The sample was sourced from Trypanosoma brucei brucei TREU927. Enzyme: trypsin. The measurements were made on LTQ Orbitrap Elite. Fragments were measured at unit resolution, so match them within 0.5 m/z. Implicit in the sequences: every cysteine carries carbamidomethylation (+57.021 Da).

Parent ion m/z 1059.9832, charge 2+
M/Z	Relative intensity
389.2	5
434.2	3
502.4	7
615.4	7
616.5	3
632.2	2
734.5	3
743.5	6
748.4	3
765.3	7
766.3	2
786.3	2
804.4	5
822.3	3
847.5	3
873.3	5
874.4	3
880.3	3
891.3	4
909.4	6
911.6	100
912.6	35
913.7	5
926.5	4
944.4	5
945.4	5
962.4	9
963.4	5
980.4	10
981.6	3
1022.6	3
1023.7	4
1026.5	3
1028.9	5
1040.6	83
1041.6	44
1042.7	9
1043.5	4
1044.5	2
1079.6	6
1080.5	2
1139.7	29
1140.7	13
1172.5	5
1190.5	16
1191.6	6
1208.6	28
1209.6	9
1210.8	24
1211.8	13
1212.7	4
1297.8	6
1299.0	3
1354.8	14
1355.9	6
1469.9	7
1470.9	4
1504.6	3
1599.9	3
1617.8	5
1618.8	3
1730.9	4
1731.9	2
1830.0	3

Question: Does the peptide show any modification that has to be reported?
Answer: The answer is no.

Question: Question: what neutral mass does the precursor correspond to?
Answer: Applying (m/z − 1.00728) × 2 yields 2117.952 Da.

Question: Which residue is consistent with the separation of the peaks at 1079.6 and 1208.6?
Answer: Gap: 129.0 | Match: glutamate (E) | Residue mass: 129.0

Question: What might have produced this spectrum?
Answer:
- SSADCEDGSAVEPAQLLVDR (very high)

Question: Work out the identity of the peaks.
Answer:
389.2  y3
502.4  y4
615.4  y5
743.5  y6
911.6  y8
1040.6  y9
1139.7  y10
1210.8  y11
1297.8  y12
1354.8  y13
1469.9  y14
765.3  b7
822.3  b8
909.4  b9
980.4  b10
1079.6  b11
1208.6  b12
1504.6  b15
1617.8  b16
1730.9  b17
1830.0  b18
1022.6  y9-H2O
1023.7  y9-NH3
804.4  b8-H2O
891.3  b9-H2O
962.4  b10-H2O
1190.5  b12-H2O
1599.9  b16-H2O
616.5  y5+i
766.3  b7+i
912.6  y8+i
981.6  b10+i
1041.6  y9+i
1080.5  b11+i
1140.7  y10+i
1191.6  b12-H2O+i
1209.6  b12+i
1211.8  y11+i
1299.0  y12+i
1355.9  y13+i
1470.9  y14+i
1618.8  b16+i
1731.9  b17+i

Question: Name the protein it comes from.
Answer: Uncharacterized protein (Tb11.02.3230, Q385L5), residues 200 to 219.

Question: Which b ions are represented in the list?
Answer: b7, b8, b9, b10, b11, b12, b15, b16, b17 and b18.

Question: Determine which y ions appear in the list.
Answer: y3, y4, y5, y6, y8, y9, y10, y11, y12, y13 and y14.

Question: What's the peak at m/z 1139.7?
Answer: m/z 1139.7: y10, the last 10 residues (VEPAQLLVDR), charge 1+.